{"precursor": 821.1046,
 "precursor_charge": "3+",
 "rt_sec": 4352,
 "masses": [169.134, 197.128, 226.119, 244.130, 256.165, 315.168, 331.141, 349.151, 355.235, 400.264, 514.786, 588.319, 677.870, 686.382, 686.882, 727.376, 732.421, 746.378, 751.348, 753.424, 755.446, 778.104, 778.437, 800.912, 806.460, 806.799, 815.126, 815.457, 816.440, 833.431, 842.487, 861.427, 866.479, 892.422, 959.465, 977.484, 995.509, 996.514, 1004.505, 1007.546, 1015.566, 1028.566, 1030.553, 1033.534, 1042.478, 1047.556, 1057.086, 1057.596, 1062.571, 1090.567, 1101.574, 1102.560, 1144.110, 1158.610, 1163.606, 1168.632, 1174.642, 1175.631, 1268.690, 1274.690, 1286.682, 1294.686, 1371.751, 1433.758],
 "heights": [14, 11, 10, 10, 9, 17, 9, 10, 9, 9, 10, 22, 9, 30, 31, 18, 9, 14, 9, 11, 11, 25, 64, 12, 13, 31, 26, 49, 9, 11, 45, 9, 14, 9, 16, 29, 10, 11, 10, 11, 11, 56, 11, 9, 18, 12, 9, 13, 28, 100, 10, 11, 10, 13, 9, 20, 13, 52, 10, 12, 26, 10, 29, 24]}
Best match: [Carbamyl]-ASFVQTRGSIPVFWSQRPNLK
P(correct): 90%
Modified residues: carbamylation on the N-terminus
Chemical formula: C112H173N33O30
Precursor mass error: -4.3 ppm
Share of listed intensity explained: 54%
Order not shown by the fragments: A1-F3, Q5-R7, G8-S9, Q16-N19, L20-K21
Peak assignments: 1090.567: b10, 1028.566: y8, 1175.631: y9, 842.487: y7, 686.882: y11^2 isotope, 686.382: y11^2, 1371.751: y11, 977.484: b9, 1062.571: a10, 1286.682: b12, 1433.758: b13, 588.319: y9^2, 959.465: b9-H2O, 169.134: int(PV-CO), 1057.596: y18^2 isotope, 1158.610: y9-NH3, 1274.690: y10, 833.431: b7, 755.446: y6, 1007.546: y17^2, 197.128: int(PV), 349.151: b3, 1268.690: b12-H2O, 1101.574: b19^2, 514.786: y8^2, 1057.086: y18^2, 677.870: y11-NH3^2, 331.141: b3-H2O

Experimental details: Taxonomy: Homo sapiens. Digest: trypsin. Fragmentation used: HCD.